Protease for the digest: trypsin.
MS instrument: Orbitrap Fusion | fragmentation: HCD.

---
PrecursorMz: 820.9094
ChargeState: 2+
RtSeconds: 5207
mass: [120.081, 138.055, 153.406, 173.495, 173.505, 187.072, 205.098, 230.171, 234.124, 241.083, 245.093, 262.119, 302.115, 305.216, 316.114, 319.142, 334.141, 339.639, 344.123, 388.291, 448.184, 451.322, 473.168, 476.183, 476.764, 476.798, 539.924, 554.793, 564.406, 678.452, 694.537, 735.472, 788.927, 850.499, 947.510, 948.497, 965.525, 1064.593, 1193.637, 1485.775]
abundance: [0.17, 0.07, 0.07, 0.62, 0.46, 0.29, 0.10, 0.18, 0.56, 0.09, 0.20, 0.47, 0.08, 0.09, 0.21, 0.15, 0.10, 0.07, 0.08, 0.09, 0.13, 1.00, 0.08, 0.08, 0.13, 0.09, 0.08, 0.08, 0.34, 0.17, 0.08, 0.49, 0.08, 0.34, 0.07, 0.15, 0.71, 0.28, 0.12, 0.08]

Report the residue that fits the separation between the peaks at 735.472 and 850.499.
The interval measures 115.027 and matches aspartate (D), residue mass 115.027.

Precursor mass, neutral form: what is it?
Multiplying (m/z − 1.00728) by 2 gives a neutral mass of 1639.804 Da.

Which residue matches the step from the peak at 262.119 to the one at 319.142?
Gap: 57.023 | Match: glycine (G) | Residue mass: 57.021

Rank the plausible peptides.
1. NFGEEVDDGNLK[TMTpro] (almost certain, 99%)

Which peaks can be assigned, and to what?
{"y1": 451.322, "y6": 965.525, "a2": 234.124, "y4": 735.472, "b2": 262.119, "y5": 850.499, "y2": 564.406, "int(GE)": 187.072, "y7": 1064.593, "int(GEE)": 316.114, "b2-17": 245.093, "y3": 678.452, "F immonium": 120.081, "y6-17": 948.497, "b3": 319.142, "b4": 448.184, "y8": 1193.637, "int(FG)": 205.098, "int(FGE)": 334.141, "whole tag": 305.216, "b3-17": 302.115, "y6-18": 947.510}